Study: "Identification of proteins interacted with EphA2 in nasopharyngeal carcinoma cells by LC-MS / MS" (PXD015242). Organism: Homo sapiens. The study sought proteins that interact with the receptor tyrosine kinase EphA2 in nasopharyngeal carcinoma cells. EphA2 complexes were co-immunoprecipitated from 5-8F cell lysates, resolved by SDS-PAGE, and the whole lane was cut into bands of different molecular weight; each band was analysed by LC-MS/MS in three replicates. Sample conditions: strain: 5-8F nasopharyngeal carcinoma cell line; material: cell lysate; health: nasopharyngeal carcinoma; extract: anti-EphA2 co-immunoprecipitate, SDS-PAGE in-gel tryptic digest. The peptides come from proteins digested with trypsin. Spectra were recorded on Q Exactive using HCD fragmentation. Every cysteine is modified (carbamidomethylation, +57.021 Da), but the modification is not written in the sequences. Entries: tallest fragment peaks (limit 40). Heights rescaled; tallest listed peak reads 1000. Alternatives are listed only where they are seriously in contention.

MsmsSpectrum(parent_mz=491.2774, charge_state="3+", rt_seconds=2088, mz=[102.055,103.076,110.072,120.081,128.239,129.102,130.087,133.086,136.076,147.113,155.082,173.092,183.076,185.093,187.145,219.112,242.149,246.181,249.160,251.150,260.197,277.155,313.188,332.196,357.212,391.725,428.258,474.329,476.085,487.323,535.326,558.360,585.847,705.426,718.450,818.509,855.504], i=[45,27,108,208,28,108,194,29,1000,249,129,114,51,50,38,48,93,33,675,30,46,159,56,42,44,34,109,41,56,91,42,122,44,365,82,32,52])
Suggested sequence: EATTTLHMLTLLK, very strong, 99%
PTMs: none | Molecular formula: C65H114N16O20S | Intensity explained: 28% | Bond coverage: 8 of 12 | Source protein: RRP12-like protein (RRP12, Q5JTH9) | Location: 300-312 | Organism: Homo sapiens | Neutral mass: 1470.810 Da
Fragment ions: 147.113 is y1 | 260.197 is y2 | 187.145 is y3^2+ | 474.329 is y4 | 718.450 is y6 | 855.504 is y7 | 428.258 is y7^2+ | 535.326 is y9^2+ | 585.847 is y10^2+ | 129.102 is y1-H2O | 130.087 is y1-NH3 | 183.076 is b2-H2O | 102.055 is a1 | 173.092 is a2 | 110.072 is imm H
Apparently also in the isolation window: YLFALQVK/2 at m/z 491.29, with 246.181 is y2 | 277.155 is b2 | 487.323 is y4 | 558.360 is y5 | 705.426 is y6 | 818.509 is y7